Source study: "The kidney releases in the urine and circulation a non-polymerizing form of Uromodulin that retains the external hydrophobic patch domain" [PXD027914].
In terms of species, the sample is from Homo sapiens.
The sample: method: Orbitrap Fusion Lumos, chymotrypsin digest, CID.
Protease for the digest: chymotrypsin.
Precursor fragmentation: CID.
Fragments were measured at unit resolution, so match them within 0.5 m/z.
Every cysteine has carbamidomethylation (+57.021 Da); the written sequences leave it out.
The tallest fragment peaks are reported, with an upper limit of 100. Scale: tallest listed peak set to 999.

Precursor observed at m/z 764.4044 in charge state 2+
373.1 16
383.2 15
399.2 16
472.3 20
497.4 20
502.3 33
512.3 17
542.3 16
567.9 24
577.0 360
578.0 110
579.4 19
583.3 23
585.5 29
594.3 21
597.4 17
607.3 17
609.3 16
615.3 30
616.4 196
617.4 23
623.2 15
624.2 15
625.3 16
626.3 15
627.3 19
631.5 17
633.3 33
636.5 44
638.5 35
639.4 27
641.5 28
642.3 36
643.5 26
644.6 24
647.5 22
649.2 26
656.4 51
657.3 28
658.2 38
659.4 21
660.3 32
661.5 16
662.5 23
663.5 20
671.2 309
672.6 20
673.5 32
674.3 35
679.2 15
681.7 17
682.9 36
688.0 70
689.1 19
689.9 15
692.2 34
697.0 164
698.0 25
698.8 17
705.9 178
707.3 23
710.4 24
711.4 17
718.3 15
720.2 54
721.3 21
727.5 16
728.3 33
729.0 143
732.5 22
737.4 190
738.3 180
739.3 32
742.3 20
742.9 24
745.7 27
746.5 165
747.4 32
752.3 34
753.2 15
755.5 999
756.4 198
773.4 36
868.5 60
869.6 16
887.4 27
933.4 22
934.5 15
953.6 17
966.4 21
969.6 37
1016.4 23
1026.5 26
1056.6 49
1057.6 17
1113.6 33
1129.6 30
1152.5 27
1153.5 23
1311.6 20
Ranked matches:
- VNEESTIPRSPTVV (99%)
Elemental formula: C65H110N18O24 | Calculated mass: 1526.7940 Da | Share of listed intensity explained: 17% | Source protein: Polymeric immunoglobulin receptor (PIGR, P01833) | Protein's organism: Homo sapiens | Order not shown by the fragments: V1-E4, P8-R9, P11-T12
Interpreted peaks: b4 = 472.3, y5 = 502.3, b6-H2O = 642.3, b6 = 660.3, b13-H2O(2+) = 697.0, b13(2+) or y13-H2O(2+) = 705.9, y7-H2O = 737.4, b7 = 773.4, y8 = 868.5, y8+i = 869.6, y9 = 969.6, b9 = 1026.5, y10 = 1056.6, y10+i = 1057.6, b10 = 1113.6, b12 = 1311.6